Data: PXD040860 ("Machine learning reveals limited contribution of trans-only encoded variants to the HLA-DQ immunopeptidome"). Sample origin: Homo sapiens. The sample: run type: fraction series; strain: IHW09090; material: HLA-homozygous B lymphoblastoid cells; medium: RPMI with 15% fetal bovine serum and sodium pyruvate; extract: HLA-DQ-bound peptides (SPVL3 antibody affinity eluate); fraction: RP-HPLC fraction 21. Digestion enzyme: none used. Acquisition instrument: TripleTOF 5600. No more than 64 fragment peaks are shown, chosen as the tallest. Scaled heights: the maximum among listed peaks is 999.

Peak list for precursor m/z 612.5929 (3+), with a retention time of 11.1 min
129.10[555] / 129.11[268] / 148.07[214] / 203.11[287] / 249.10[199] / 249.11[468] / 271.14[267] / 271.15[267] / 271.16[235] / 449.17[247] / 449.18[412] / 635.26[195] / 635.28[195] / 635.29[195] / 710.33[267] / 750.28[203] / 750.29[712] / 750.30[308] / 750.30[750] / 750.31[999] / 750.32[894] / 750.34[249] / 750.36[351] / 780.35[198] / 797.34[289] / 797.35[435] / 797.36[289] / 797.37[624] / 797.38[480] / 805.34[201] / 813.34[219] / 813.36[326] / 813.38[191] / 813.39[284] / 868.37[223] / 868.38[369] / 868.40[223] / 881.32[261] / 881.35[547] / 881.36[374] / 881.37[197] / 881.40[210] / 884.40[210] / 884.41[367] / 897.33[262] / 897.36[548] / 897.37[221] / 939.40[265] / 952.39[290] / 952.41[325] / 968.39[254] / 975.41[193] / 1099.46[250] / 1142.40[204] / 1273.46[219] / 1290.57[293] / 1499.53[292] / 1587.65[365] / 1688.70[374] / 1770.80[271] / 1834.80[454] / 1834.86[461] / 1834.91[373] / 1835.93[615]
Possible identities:
1) AERYDDMAACM[Oxidation]KSVTE (confidence 65%)
2) AERYDDM[Oxidation]AACMKSVTE (confidence 30%)
The doubt is over which residue is modified.
Taxon: Homo sapiens
Labelled peaks, assuming the first: 249.11: y2; 710.33: y6; 813.34: y7; 884.40: y8; 635.28: b5; 750.30: b6; 881.35: b7; 952.39: b8; 1273.46: b11; 1587.65: b14; 1688.70: b15